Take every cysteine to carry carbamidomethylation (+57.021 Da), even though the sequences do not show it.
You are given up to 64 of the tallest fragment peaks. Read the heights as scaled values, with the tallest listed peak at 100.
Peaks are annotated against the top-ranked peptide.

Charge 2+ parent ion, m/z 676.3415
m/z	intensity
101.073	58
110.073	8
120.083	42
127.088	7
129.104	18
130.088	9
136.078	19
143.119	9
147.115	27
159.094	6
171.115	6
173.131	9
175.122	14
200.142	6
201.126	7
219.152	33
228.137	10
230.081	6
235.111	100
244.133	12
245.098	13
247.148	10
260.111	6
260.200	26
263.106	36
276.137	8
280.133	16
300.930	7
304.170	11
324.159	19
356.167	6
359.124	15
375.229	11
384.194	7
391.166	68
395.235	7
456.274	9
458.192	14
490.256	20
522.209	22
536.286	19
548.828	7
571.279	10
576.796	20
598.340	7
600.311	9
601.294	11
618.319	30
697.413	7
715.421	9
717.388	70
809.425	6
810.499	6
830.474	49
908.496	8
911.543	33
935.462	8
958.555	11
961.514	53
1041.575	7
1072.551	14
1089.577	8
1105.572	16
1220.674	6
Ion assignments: 147.115 is y1 +K; 260.200 is y2 +I; 375.229 is y3 +D; 490.256 is y4 +D; 618.319 is y5 +Q; 717.388 is y6 +V; 830.474 is y7 +I; 961.514 is y8 +M; 1089.577 is y9 +Q; 263.106 is b2 +DF; 391.166 is b3 +Q; 522.209 is b4 +M; 129.104 is y1-H2O; 130.088 is y1-NH3; 600.311 is y5-H2O; 601.294 is y5-NH3; 1072.551 is y9-NH3; 536.286 is y9-H2O++; 245.098 is b2-H2O; 235.111 is a2; 200.142 is VQ-CO internal; 228.137 is VQ internal; 260.111 is QM internal; 276.137 is FQ internal; 359.124 is QDD internal; 458.192 is VQDD internal; 101.073 is imm. Q; 120.083 is imm. F
Candidate peptides:
- DFQMIVQDDIK - 99%
Modifications: none; Calculated mass: 1350.6490 Da; Backbone bonds with an ion: 9 of 10; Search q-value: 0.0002; Organism: Carnobacterium maltaromaticum; Neutral mass: 1350.668 Da

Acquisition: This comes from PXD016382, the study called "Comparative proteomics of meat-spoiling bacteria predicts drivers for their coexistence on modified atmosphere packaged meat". Sample conditions: material: bacterial cells; medium: meat simulation medium; time: exponential growth phase. The peptides result from digestion with trypsin. MS instrument: Q Exactive HF-X | fragmentation: HCD.